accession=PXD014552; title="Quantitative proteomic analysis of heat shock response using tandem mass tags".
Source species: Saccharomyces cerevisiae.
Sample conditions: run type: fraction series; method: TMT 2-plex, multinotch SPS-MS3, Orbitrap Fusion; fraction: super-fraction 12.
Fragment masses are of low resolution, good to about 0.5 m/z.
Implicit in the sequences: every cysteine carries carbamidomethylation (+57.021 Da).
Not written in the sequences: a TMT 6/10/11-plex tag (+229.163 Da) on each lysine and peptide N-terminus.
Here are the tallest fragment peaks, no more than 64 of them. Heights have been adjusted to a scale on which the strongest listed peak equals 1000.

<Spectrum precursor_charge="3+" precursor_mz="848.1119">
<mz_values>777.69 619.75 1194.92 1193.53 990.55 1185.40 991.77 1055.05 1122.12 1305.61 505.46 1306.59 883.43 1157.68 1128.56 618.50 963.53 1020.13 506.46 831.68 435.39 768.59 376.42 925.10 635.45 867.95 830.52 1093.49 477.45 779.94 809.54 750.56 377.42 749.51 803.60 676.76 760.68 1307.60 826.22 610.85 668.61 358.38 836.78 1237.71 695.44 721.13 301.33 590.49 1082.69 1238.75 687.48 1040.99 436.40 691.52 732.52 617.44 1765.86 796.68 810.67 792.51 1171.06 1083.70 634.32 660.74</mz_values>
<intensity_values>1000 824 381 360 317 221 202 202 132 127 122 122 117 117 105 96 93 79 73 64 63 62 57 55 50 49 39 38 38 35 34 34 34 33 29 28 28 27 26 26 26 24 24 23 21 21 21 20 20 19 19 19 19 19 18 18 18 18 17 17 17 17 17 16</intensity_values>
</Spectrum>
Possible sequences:
- AGFLCPDLSDAKNMEFLR | 99%
Modifications: only the fixed ones | Chemical formula: C107[13C]8H182N26[15N]2O32S2 | Precursor error: +0.5 ppm | Intensity explained: 36% | Cleavages seen: 11 of 17 | Measured neutral mass: 2541.314 Da | Residues whose order the peaks leave open: P6-D7, L8-D10, A11-K12, M14-E15, L17-R18
Ion assignments: 301.33 (b1), 358.38 (b2), 435.39 (y3), 436.40 (y3 isotope), 477.45 (a3), 505.46 (b3), 590.49 (a4), 618.50 (b4), 619.75 (y8 2+), 695.44 (y5), 750.56 (a5), 809.54 (y6), 810.67 (y6 isotope), 883.43 (y13 2+), 990.55 (b7), 1128.56 (b16 2+), 1237.71 (y8), 1238.75 (y8 isotope), 1305.61 (b10), 1306.59 (b10 isotope)